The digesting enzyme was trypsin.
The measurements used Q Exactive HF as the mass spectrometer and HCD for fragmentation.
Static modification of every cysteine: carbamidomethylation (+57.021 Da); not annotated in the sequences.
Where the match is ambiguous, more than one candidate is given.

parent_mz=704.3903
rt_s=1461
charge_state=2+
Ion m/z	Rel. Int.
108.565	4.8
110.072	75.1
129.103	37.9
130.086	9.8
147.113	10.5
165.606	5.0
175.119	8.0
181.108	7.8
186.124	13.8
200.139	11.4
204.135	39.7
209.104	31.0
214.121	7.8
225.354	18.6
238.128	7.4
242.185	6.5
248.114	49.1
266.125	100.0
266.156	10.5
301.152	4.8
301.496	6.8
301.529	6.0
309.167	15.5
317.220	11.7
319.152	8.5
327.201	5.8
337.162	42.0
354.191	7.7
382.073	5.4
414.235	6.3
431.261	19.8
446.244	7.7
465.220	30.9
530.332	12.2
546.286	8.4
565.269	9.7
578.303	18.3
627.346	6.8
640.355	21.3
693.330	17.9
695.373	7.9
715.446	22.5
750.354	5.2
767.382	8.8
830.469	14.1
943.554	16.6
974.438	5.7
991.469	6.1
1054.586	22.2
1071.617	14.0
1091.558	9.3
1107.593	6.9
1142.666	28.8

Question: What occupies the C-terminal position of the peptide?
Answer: Lysine, written K.

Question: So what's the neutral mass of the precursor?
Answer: Neutral mass = 2 × (m/z − 1.00728) = 1406.766 Da.

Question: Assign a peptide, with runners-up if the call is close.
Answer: GAHAQLDGKVNIGK
Posterior probability: 99%
Other possibilities: n/a

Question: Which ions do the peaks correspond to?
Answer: 110.072 [imm. H], 129.103 [y1-H2O], 130.086 [y1-NH3], 147.113 [y1], 181.108 [internal AH-CO], 186.124 [y2-H2O], 204.135 [y2], 209.104 [internal AH], 214.121 [internal VN], 238.128 [a3], 248.114 [b3-H2O], 266.125 [b3], 301.152 [internal DGK], 309.167 [a4], 317.220 [y3], 319.152 [b4-H2O], 327.201 [internal VNI], 337.162 [b4], 414.235 [y4-NH3], 431.261 [y4], 465.220 [b5], 530.332 [y5], 546.286 [b11^2], 578.303 [b6], 640.355 [y12^2], 693.330 [b7], 715.446 [y7], 750.354 [b8], 830.469 [y8], 943.554 [y9], 1054.586 [y10-NH3], 1071.617 [y10], 1091.558 [b11], 1142.666 [y11]

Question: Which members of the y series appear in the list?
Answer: y1, y2, y3, y4, y5, y7, y8, y9, y10, y11 and y12.

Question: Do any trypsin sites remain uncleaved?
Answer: Uncut after K9; total 1.

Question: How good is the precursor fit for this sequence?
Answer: The error is +2.2 ppm, given a calculated m/z of 704.3888.